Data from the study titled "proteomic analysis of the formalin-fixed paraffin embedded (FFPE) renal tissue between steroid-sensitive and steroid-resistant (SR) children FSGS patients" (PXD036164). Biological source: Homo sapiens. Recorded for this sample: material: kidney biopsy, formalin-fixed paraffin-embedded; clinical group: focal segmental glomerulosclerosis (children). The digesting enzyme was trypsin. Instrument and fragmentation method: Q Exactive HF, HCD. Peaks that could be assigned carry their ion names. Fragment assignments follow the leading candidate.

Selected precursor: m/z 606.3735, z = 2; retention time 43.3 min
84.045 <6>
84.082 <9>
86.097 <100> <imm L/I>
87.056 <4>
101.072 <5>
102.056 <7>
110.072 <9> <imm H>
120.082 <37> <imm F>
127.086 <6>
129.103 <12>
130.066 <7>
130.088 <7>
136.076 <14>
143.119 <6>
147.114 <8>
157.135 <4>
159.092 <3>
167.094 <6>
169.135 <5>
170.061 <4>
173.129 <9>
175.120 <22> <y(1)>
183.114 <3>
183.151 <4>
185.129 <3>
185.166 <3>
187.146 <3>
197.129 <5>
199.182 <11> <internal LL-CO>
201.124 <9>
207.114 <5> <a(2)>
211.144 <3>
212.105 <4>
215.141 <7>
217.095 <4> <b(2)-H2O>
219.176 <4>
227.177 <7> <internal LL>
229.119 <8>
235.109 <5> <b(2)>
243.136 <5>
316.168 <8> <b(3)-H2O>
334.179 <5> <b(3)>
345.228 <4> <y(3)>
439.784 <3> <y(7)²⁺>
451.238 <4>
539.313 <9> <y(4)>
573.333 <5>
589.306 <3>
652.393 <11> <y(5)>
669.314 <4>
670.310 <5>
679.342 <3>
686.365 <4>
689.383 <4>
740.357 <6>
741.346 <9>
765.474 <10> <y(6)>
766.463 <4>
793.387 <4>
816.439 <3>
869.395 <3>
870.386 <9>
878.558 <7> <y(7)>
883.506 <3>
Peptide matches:
#1 FSVLLLH(+57.02)GIR (confidence 0.75)
#2 something unlisted (confidence 0.25)
Precursor neutral mass: 1210.732 Da